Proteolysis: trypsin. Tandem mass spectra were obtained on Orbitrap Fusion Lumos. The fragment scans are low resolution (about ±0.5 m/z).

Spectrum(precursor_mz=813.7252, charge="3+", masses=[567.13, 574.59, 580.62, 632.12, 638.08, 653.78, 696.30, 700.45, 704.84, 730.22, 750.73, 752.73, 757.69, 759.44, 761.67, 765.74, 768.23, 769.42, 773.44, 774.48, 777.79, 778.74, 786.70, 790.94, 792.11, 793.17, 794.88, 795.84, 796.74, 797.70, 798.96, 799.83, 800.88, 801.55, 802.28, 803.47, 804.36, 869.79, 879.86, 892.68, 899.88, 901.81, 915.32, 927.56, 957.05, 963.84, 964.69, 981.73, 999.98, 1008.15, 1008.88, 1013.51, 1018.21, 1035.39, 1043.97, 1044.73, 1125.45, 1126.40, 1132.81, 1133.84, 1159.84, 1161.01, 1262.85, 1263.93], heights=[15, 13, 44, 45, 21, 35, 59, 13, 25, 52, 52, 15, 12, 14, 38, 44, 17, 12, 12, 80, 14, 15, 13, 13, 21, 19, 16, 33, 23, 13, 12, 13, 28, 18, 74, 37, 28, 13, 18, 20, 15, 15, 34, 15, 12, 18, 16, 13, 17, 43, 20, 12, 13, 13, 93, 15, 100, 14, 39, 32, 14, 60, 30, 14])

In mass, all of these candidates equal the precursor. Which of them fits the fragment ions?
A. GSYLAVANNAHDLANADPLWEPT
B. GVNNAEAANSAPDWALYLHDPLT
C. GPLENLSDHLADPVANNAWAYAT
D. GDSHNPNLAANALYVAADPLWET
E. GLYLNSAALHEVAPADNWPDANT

C: GPLENLSDHLADPVANNAWAYAT.

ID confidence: 0.99
Peak labels:
ion	m/z
b(11)++	574.59
b(12)++	632.12
b(14)++	730.22
b(15)++	765.74
b(18)++	915.32
b(19)++	1008.15
b(20)++	1043.97
b(21)++	1125.45
b(22)++	1161.01